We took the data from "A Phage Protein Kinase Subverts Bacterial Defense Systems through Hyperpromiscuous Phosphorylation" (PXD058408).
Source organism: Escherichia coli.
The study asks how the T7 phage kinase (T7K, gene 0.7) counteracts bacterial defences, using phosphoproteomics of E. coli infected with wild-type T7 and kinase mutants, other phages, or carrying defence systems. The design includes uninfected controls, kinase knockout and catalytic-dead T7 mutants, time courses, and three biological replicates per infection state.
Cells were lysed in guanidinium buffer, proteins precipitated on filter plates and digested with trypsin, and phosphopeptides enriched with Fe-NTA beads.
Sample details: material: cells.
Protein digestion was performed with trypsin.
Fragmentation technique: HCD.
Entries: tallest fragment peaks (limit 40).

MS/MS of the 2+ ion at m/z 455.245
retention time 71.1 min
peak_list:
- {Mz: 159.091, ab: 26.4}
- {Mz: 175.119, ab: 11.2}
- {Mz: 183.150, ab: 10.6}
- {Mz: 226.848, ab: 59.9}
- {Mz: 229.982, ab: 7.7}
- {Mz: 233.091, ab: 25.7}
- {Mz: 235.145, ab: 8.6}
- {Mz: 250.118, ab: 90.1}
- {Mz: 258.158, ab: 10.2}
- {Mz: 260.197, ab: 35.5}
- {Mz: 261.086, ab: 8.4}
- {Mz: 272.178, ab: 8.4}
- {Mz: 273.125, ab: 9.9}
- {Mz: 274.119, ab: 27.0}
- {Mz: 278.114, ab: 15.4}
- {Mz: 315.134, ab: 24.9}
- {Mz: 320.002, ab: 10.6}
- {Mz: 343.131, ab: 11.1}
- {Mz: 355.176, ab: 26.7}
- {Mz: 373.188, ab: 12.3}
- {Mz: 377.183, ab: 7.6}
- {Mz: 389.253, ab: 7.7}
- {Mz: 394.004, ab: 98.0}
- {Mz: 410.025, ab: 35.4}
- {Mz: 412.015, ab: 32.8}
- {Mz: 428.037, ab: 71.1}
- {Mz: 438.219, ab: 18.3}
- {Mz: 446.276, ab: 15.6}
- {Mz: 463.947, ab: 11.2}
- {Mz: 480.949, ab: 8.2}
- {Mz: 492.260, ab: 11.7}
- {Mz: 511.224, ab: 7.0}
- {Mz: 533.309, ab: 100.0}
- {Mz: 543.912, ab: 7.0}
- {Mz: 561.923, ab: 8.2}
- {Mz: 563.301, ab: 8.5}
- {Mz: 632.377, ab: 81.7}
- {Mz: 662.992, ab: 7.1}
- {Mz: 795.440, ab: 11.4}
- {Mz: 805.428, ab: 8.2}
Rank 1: NYVSWIK - 0.99
Mods: none | Molecular formula: C44H64N10O11 | Theoretical neutral mass: 908.4756 Da | Bonds covered: 5 of 6 | Measured neutral mass: 908.475 Da | Specificity: one end was not made by the enzyme | Stretches of unproven order: I6-K7
Assignments:
* 260.20 = y2
* 446.28 = y3
* 533.31 = y4
* 632.38 = y5
* 795.44 = y6
* 278.11 = b2
* 377.18 = b3
* 261.09 = b2-NH3
* 250.12 = a2
* 355.18 = internal-VSW-H2O
* 373.19 = internal-VSW
* 159.09 = imm. W